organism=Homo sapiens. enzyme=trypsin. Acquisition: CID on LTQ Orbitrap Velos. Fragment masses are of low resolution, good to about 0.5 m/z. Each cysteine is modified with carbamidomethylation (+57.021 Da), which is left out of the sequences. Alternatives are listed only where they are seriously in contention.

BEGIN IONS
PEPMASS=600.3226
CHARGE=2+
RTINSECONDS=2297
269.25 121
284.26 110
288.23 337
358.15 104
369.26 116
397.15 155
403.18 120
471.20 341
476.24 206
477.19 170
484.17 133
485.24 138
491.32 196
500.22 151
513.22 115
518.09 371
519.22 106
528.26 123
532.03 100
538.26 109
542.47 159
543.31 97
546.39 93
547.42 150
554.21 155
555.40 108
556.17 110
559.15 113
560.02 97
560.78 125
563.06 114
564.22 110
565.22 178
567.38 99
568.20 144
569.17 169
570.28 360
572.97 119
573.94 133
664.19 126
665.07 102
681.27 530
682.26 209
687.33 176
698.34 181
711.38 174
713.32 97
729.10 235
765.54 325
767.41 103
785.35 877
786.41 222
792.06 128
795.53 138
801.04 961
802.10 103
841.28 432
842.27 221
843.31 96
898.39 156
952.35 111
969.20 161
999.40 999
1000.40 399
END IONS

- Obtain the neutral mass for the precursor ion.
  With 1.00728 as the proton mass, (m/z − 1.00728) × 2 = 1198.631 Da.

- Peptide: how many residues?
  Residues: 11.

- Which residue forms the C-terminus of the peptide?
  K, that is, lysine.

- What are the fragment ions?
  269.25 → y2
471.20 → y4
570.28 → y5
698.34 → y6
785.35 → y7
898.39 → y8
999.40 → y9
500.22 → y9(2+)
681.27 → y6-17
397.15 → b4-18
484.17 → b5-18
711.38 → b7-18
682.26 → y6-17 isotope
786.41 → y7 isotope
1000.40 → y9 isotope

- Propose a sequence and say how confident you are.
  {"TVTISQVSDNK[Label:13C(6)15N(2)]": "almost certain"}